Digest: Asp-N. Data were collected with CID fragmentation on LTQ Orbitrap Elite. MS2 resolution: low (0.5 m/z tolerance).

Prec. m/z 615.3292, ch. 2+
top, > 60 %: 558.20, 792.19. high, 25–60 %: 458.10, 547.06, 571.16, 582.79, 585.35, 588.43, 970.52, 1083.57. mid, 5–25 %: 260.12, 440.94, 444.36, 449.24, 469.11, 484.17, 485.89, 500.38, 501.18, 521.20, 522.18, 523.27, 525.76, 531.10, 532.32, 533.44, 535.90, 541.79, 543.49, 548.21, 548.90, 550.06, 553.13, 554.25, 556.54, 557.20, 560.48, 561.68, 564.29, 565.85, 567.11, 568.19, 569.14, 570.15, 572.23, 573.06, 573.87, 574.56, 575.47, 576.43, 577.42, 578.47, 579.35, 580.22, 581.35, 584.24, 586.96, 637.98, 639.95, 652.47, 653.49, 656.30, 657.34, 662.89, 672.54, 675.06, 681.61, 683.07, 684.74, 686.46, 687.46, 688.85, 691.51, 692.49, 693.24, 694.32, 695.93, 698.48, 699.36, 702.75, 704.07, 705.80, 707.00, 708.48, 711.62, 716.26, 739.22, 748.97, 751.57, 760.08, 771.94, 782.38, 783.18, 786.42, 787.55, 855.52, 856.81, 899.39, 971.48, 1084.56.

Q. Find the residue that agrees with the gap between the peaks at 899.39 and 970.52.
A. Delta = 71.13; match: alanine (A) (residue mass 71.04).

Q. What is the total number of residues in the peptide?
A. Residues: 11.

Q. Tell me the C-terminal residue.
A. Lysine, written K.

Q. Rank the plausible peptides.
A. DAEQRGELALK, probability 0.85 or DAEQRGELAIK, probability 0.15
The sequence fits with Ile and with Leu.

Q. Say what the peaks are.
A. 260.12 (y2), 458.10 (y8 2+), 558.20 (y10 2+), 899.39 (b8), 970.52 (b9), 1083.57 (b10), 444.36 (y4 or b4), 786.42 (b7 or y7), 971.48 (b9 isotope), 1084.56 (b10 isotope)

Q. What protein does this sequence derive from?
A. Keratin, type II cytoskeletal 5 (KRT5, P13647, Homo sapiens), residues 416 to 426.